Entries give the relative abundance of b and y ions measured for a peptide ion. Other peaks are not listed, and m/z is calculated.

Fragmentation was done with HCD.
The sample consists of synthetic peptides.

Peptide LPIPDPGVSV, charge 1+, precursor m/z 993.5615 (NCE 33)
205.118 ... 2 = y2
211.144 ... 27 = b2
304.187 ... 2 = y3
324.228 ... 12 = b3
361.208 ... 1 = y4
421.281 ... 3 = b4
458.261 ... 100 = y5
536.308 ... 18 = b5
573.288 ... 4 = y6
670.341 ... 41 = y7
690.382 ... 2 = b7
783.425 ... 4 = y8
789.451 ... 4 = b8
876.483 ... 1 = b9
880.477 ... 2 = y9

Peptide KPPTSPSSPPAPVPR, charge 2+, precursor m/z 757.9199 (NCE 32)
175.119 ... 1 = y1
226.155 ... 8 = b2
272.172 ... 2 = y2
502.780 ... 1 = y10^2+
511.287 ... 2 = b5
546.296 ... 2 = y11^2+
645.346 ... 7 = y13^2+
693.872 ... 100 = y14^2+
733.436 ... 6 = y7
782.404 ... 2 = b8
820.468 ... 1 = y8
1004.552 ... 16 = y10
1047.547 ... 1 = b11
1091.584 ... 6 = y11
1192.632 ... 6 = y12
1243.668 ... 2 = b13
1289.685 ... 28 = y13
1386.738 ... 3 = y14

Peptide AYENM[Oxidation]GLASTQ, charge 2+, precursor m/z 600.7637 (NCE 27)
147.076 ... 100 = y1
235.108 ... 13 = b2
248.124 ... 39 = y2
335.156 ... 11 = y3
364.150 ... 4 = b3
406.193 ... 10 = y4
478.193 ... 1 = b4
519.277 ... 1 = y5
576.299 ... 4 = y6
625.229 ... 5 = b5
682.250 ... 2 = b6
723.334 ... 2 = y7
795.334 ... 8 = b7
837.377 ... 4 = y8
866.371 ... 9 = b8
953.403 ... 2 = b9
966.420 ... 2 = y9

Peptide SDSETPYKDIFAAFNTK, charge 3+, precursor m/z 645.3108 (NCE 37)
147.113 ... 56 = y1
203.066 ... 79 = b2
248.160 ... 48 = y2
290.098 ... 21 = b3
362.203 ... 54 = y3
509.272 ... 61 = y4
577.814 ... 9 = y10^2+
580.309 ... 79 = y5
651.346 ... 100 = y6
707.872 ... 21 = y12^2+
758.396 ... 9 = y13^2+
798.414 ... 74 = y7
911.499 ... 21 = y8
1023.427 ... 59 = b9
1026.526 ... 27 = y9
1136.511 ... 18 = b10
1154.620 ... 15 = y10
1317.684 ... 11 = y11

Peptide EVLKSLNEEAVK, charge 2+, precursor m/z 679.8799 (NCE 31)
147.113 ... 44 = y1
229.118 ... 51 = b2
246.181 ... 17 = y2
317.218 ... 14 = y3
342.202 ... 8 = b3
446.261 ... 6 = y4
470.297 ... 2 = b4
509.282 ... 35 = y9^2+
521.774 ... 5 = b9^2+
557.329 ... 6 = b5
565.824 ... 44 = y10^2+
575.304 ... 6 = y5
615.359 ... 8 = y11^2+
689.346 ... 16 = y6
802.430 ... 16 = y7
889.463 ... 100 = y8
913.499 ... 4 = b8
1017.557 ... 38 = y9
1042.542 ... 5 = b9
1113.579 ... 10 = b10
1130.642 ... 20 = y10
1212.647 ... 5 = b11

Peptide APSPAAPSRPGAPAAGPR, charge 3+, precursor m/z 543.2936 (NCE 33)
169.097 ... 19 = b2
175.119 ... 1 = y1
256.129 ... 11 = b3
284.664 ... 1 = y6^2+
400.230 ... 8 = y4
567.312 ... 47 = y12^2+
568.320 ... 4 = y6
602.831 ... 44 = y13^2+
638.349 ... 38 = y14^2+
639.357 ... 2 = y7
678.855 ... 1 = b16^2+
686.876 ... 100 = y15^2+
730.392 ... 77 = y16^2+
778.918 ... 6 = y17^2+
793.432 ... 7 = y9

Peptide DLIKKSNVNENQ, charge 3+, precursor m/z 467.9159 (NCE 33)
147.076 ... 80 = y1
229.118 ... 100 = b2
261.119 ... 5 = y2
342.202 ... 17 = b3
400.237 ... 4 = b7^2+
449.771 ... 10 = b8^2+
506.793 ... 19 = b9^2+
571.314 ... 26 = b10^2+
587.315 ... 2 = y10^2+
598.392 ... 2 = b5
628.336 ... 18 = b11^2+
799.467 ... 3 = b7
1012.579 ... 1 = b9

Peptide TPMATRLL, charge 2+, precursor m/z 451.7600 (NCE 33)
132.102 ... 8 = y1
199.108 ... 12 = b2
329.671 ... 2 = b6^2+
330.148 ... 2 = b3
352.710 ... 1 = y6^2+
386.213 ... 2 = b7^2+
401.185 ... 2 = b4
401.236 ... 40 = y7^2+
401.287 ... 2 = y3
502.335 ... 17 = y4
573.372 ... 79 = y5
704.412 ... 100 = y6
801.465 ... 18 = y7

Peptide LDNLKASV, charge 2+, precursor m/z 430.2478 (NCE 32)
118.086 ... 31 = y1
205.118 ... 28 = y2
229.118 ... 71 = b2
276.155 ... 4 = y3
343.161 ... 72 = b3
404.250 ... 100 = y4
456.245 ... 6 = b4
517.334 ... 27 = y5
631.377 ... 47 = y6
655.377 ... 11 = b6
742.409 ... 9 = b7
746.404 ... 64 = y7